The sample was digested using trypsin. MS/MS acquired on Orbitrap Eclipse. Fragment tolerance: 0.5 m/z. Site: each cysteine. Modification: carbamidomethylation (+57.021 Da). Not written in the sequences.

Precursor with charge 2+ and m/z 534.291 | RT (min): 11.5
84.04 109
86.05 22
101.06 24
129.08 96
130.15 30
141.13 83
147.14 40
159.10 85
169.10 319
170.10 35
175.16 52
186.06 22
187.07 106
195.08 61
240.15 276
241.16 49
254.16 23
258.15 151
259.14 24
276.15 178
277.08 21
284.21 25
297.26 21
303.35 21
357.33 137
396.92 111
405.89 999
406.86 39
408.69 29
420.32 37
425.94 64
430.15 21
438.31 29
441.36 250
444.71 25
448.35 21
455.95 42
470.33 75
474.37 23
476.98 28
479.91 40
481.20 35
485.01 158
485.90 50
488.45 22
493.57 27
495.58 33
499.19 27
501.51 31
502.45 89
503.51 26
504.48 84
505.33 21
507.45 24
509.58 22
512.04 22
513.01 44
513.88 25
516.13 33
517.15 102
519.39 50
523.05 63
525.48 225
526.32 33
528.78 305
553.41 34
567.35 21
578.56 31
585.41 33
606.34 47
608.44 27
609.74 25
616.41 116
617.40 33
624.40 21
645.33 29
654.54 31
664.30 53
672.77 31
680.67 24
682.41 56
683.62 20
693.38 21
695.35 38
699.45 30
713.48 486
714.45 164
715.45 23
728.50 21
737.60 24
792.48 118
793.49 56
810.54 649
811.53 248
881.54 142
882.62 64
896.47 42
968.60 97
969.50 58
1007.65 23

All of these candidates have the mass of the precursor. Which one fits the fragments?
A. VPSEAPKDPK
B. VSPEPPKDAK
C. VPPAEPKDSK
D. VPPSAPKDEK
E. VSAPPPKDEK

E - VSAPPPKDEK. b and y ions that find a matching peak: 4 for A, 8 for B, 4 for C, 8 for D and 16 for E.

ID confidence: near certain
Peak identities: 147.14: y1 +K, 276.15: y2 +E, 519.39: y4 +KD, 616.41: y5 +P, 713.48: y6 +P, 357.33: y6++, 810.54: y7 +P, 405.89: y7++, 881.54: y8 +A, 441.36: y8++, 968.60: y9 +S, 485.01: y9++, 187.07: b2 +VS, 258.15: b3 +A, 792.48: b8, 129.08: y1-H2O, 169.10: b2-H2O, 240.15: b3-H2O, 159.10: a2, 396.92: b8++ or y7-H2O++, 525.48: parent-H2O++, 617.40: y5 M+1, 714.45: y6 M+1, 811.53: y7 M+1, 882.62: y8 M+1, 969.50: y9 M+1